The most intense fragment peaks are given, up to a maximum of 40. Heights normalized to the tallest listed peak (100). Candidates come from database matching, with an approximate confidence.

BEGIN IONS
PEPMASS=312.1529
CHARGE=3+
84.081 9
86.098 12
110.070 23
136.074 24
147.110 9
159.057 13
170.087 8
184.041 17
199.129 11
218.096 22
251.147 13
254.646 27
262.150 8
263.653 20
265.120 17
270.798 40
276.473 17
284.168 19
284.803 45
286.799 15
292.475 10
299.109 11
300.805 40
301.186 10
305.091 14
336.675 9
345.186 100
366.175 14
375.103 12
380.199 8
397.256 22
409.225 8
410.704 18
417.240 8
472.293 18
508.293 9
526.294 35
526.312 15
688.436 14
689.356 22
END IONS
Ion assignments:
y1 +K	147.110
y2 +H	284.168
y3 +L	397.256
y3^2+	199.129
y4 +E	526.294
y4^2+	263.653
y5 +Y	689.356
y5^2+	345.186
y6^2+ +M	410.704
y4-H2O	508.293
y4-H2O^2+	254.646
y5-NH3^2+	336.675
a2	218.096
LH internal	251.147
imm. K-NH3	84.081
imm. L/I	86.098
imm. H	110.070
imm. Y	136.074
Rank 1: NMYELHK
Probability: 99%
Modifications: none
Formula: C41H63N11O12S
Calculated monoisotopic mass: 933.4378 Da
Precursor mass error: -1.0 ppm
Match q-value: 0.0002
Source protein: Eukaryotic translation initiation factor 3 subunit F (EIF3F, O00303)
Residues: 155-161
Species: Homo sapiens
Precursor neutral mass: 933.437 Da
Stretches of unproven order: none

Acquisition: Source species: Homo sapiens. Sample conditions: material: induced pluripotent stem cells; strain: 32R1-P32. Peptides were generated by digestion with trypsin. Acquisition was done on TripleTOF 5600.